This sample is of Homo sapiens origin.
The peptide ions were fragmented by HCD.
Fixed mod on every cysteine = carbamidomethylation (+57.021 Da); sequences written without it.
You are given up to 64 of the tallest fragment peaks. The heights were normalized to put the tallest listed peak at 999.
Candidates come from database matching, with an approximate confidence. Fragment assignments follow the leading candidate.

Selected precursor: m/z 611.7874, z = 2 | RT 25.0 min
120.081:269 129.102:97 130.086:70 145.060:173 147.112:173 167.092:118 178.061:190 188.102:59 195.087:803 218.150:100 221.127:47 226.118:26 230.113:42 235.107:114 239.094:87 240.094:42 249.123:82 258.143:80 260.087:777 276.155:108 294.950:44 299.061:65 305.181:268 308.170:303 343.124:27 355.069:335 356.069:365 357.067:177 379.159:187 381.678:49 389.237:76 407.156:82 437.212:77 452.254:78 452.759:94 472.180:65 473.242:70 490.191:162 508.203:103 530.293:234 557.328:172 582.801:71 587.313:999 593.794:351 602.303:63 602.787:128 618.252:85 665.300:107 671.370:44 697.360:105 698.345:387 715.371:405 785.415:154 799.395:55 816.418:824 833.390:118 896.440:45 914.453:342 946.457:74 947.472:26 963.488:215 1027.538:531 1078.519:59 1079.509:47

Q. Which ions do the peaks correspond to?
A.
ion	m/z
y1	147.112
y2	218.150
y3	305.181
y5	530.293
y6	587.313
y7	715.371
y8	816.418
y9	963.488
y10	1078.519
b2	145.060
b3	260.087
b4	407.156
b5	508.203
y1-H2O	129.102
y1-NH3	130.086
y7-H2O	697.360
y7-NH3	698.345
y8-NH3	799.395
y9-NH3	946.457
y9-H2O++	473.242
b5-H2O	490.191
b6-H2O	618.252
a4	379.159
parent-H2O++	602.787
int(FT-CO)	221.127
int(PQ)	226.118
int(TQ)	230.113
int(FT)	249.123
imm F	120.081

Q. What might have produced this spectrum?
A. SGDFTQGPQSAK 99%

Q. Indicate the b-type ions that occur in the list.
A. b2, b3, b4 and b5.